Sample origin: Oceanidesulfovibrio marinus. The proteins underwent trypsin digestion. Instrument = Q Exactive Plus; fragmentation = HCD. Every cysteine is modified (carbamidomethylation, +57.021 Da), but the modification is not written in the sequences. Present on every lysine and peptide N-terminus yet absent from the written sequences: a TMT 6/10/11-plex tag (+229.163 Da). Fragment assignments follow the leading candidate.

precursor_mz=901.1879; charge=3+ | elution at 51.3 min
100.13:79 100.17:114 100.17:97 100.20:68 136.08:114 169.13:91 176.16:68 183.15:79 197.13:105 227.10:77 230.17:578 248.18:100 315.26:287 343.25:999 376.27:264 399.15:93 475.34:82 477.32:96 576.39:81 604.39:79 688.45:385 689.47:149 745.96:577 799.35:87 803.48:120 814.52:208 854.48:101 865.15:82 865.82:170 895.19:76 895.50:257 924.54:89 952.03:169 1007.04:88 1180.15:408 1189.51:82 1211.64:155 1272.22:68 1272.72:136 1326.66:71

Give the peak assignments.
y1+ at 376.27; y2+ at 477.32; y3+ at 576.39; y4+ at 689.47; y8++ at 688.45; y9++ at 745.96; y10++ at 803.48; y12++ at 924.54; y17++ at 1180.15; b1+ at 343.25; b6+ at 854.48; b9+ at 1211.64; b10+ at 1326.66; b14++ at 1007.04; a1+ at 315.26; parent-H2O+++ at 895.19; internal PV-CO at 169.13; internal PV at 197.13; cleaved tag at 230.17

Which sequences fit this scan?
* LPVAEDELN(+0.98)DTIKDIVTK: near certain, 99%

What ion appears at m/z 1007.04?
Assignment for m/z 1007.04: b14++, i.e. the first 14 residues (LPVAEDELNDTIKD), charge 2+.

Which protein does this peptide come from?
Uncharacterized protein (E8L03_09630, A0ABX6NEY7), residues 174 to 191 (shared; other genes: 1).

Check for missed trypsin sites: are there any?
1, namely after K13.